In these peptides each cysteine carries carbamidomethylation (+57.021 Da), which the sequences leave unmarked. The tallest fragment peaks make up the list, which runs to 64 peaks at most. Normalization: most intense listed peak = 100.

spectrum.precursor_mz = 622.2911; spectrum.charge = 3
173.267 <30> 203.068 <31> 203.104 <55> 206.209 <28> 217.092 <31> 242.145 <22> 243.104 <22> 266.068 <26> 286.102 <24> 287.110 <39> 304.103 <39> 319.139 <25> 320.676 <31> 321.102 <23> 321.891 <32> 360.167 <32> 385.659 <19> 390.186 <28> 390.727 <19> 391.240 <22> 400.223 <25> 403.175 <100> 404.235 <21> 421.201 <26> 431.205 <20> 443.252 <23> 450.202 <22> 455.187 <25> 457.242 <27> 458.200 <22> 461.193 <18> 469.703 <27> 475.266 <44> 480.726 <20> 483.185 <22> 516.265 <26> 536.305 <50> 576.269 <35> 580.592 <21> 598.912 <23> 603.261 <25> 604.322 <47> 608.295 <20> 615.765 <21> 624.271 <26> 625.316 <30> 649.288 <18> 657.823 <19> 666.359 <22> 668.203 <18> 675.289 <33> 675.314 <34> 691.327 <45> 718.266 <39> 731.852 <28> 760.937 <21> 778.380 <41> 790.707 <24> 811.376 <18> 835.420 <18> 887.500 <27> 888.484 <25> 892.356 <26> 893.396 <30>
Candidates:
#1 DSTVLQNTNGGSSEAWAK: 90%
Calculated monoisotopic mass: 1863.8599 Da
Matched intensity: 22%
Bonds covered: 7 of 17
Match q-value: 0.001
Interpreted peaks:
173.267 <30> [?] 203.068 <31> [b(2)] 203.104 <55> [?] 206.209 <28> [?] 217.092 <31> [?] 242.145 <22> [?] 243.104 <22> [?] 266.068 <26> [?] 286.102 <24> [b(3)-H2O] 287.110 <39> [?] 304.103 <39> [?] 319.139 <25> [?] 320.676 <31> [?] 321.102 <23> [?] 321.891 <32> [?] 360.167 <32> [?] 385.659 <19> [?] 390.186 <28> [?] 390.727 <19> [?] 391.240 <22> [?] 400.223 <25> [?] 403.175 <100> [b(4)] 404.235 <21> [y(3)] 421.201 <26> [?] 431.205 <20> [?] 443.252 <23> [?] 450.202 <22> [?] 455.187 <25> [?] 457.242 <27> [?] 458.200 <22> [?] 461.193 <18> [?] 469.703 <27> [?] 475.266 <44> [y(4)] 480.726 <20> [?] 483.185 <22> [?] 516.265 <26> [b(5)] 536.305 <50> [?] 576.269 <35> [?] 580.592 <21> [?] 598.912 <23> [?] 603.261 <25> [?] 604.322 <47> [y(5)] 608.295 <20> [?] 615.765 <21> [?] 624.271 <26> [?] 625.316 <30> [?] 649.288 <18> [?] 657.823 <19> [?] 666.359 <22> [?] 668.203 <18> [?] 675.289 <33> [?] 675.314 <34> [y(13)++] 691.327 <45> [?] 718.266 <39> [?] 731.852 <28> [y(14)++] 760.937 <21> [?] 778.380 <41> [y(7)] 790.707 <24> [?] 811.376 <18> [?] 835.420 <18> [?] 887.500 <27> [?] 888.484 <25> [?] 892.356 <26> [?] 893.396 <30> [?]

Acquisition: The sample was digested using trypsin.